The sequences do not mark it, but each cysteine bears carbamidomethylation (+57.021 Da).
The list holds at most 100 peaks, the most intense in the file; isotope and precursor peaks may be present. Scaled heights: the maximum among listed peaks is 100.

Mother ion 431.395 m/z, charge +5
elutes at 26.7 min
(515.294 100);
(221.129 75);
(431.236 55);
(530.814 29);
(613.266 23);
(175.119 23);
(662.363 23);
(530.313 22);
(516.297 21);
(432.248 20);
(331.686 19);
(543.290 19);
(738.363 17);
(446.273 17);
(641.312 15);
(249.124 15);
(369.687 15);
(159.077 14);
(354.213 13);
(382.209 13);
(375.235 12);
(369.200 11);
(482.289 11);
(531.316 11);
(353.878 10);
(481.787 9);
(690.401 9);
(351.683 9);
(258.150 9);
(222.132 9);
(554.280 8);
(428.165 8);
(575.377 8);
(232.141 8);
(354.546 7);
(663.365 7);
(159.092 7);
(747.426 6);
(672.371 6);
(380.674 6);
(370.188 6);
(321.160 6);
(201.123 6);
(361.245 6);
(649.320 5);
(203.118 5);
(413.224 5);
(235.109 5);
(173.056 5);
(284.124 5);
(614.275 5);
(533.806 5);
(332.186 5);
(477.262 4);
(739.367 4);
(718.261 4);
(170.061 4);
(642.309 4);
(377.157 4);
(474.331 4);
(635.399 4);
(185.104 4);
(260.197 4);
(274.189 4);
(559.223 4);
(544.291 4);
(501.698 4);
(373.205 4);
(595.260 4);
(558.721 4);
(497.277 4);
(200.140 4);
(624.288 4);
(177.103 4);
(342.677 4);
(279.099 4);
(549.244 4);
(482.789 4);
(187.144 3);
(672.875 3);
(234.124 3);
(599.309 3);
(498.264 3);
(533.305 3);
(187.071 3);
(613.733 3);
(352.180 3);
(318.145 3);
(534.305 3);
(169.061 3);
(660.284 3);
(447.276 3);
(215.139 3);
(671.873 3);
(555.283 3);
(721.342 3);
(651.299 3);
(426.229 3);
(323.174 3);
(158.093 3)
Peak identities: y1 +R at 175.119, y2 +G at 232.141, y3 +H at 369.200, y3^2+ at 185.104, y5 +GQ at 554.280, y6 +S at 641.312, y6^2+ at 321.160, y7 +P at 738.363, y7^2+ at 369.687, y8^2+ +L at 426.229, b2 +DA at 187.071, b18^3+ at 660.284, y1-NH3 at 158.093, y6-NH3 at 624.288, y7-NH3 at 721.342, b2-H2O at 169.061, a2 at 159.077, y7^2+ isotope at 370.188, y5 isotope at 555.283, y6 isotope at 642.309, y7 isotope at 739.367
Leading candidate: DANFHCAAHYDLPSGQHGR
How sure: confident
Formula: C91H129N31O29S | Monoisotopic mass: 2151.9293 Da | Explained intensity: 17% | Cleavages seen: 8 of 18 | From protein: Basal cell adhesion molecule (Bcam, Q9R069) | Measured neutral mass: 2151.939 Da | Order not fixed by the main ion series: D1-A2, N3-D11, G15-Q16

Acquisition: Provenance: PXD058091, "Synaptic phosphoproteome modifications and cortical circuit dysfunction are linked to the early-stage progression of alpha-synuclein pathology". In terms of species, the sample is from Mus musculus. Conditions of this sample: strain: C57; material: sensorimotor cortex homogenate; treatment: alpha-synuclein preformed fibrils; time: 3 months post-injection; extract: phosphopeptide enrichment (PolyMAC). Digested with trypsin. Fragmentation by HCD; spectra measured on Orbitrap Fusion Lumos.